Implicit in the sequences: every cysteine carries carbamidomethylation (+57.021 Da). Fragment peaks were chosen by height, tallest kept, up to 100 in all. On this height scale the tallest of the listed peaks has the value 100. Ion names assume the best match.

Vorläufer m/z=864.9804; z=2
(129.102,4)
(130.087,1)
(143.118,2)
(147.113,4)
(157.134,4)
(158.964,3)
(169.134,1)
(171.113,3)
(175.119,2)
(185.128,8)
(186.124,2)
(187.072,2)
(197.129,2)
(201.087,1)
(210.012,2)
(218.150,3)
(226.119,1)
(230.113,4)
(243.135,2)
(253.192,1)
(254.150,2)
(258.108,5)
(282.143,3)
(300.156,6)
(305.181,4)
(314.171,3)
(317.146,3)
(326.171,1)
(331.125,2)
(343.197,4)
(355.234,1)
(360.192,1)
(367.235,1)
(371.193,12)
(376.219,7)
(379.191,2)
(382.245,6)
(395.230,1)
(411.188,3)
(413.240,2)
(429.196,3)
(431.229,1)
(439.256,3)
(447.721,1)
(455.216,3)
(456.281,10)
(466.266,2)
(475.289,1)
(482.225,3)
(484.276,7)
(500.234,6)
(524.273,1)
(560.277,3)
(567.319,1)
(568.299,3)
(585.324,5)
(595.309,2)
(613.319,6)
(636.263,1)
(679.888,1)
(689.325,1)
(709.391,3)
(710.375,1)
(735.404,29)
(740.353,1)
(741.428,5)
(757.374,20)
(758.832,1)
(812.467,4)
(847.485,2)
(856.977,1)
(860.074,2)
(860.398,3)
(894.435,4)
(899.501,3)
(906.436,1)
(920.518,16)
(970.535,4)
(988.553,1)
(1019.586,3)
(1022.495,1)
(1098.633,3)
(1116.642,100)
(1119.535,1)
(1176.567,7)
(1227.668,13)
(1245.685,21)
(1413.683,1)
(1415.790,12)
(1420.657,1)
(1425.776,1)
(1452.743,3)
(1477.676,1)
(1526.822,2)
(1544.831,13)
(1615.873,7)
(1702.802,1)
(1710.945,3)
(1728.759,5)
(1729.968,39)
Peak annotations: 147.113 y1 +K, 218.150 y2 +A, 305.181 y3 +S, 376.219 y4 +A, 475.289 y5 +V, 735.404 y7 +PY, 920.518 y9 +GK, 1019.586 y10 +V, 1116.642 y11 +P, 1245.685 y12 +E, 679.888 y13(2+) +L, 1415.790 y14 +G, 1544.831 y15 +E, 1615.873 y16 +A, 185.128 b2 +LA, 314.171 b3 +E, 371.193 b4 +G, 484.276 b5 +L, 613.319 b6 +E, 710.375 b7 +P, 129.102 y1-H2O, 130.087 y1-NH3, 1098.633 y11-H2O, 1227.668 y12-H2O, 1526.822 y15-H2O, 466.266 b5-H2O, 595.309 b6-H2O, 157.134 a2, 343.197 a4, 456.281 a5, 585.324 a6, 143.118 int(GL-CO), 169.134 int(PV-CO), 171.113 int(GL), 186.124 int(GK), 187.072 int(EG), 197.129 int(PV), 201.087 int(AE), 230.113 int(ASA), 243.135 int(LE), 254.150 int(PVG), 258.108 int(AEG), 282.143 int(EGL-H2O), 300.156 int(EGL), 326.171 int(EPV), 360.192 int(PYV), 382.245 int(PVGK), 429.196 int(EGLE), 431.229 int(PYVA), 439.256 int(LEPV)
Rank 1: LAEGLEPVGKPYVASAK (confident)
Modifications: none
Formula: C79H129N19O24
Calculated mass: 1727.9458 Da
Bonds covered: 14 of 16
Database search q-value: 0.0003
Species: Nitrososphaera viennensis
Order not shown by the fragments: G9-K10, P11-Y12

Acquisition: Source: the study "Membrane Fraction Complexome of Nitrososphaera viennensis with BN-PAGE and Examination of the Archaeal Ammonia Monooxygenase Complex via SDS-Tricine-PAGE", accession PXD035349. The sample comes from Nitrososphaera viennensis EN76. Sample conditions: strain: EN76; material: membrane fraction; medium: freshwater medium with ammonium chloride and pyruvate; setting: continuous bioreactor culture; extract: n-dodecyl-beta-D-maltoside solubilised membrane proteins, gel bands. Protease used: trypsin. Instrument used: Q Exactive HF. Multiply charged fragments may be listed at their singly charged m/z, since the data were charge-deconvoluted.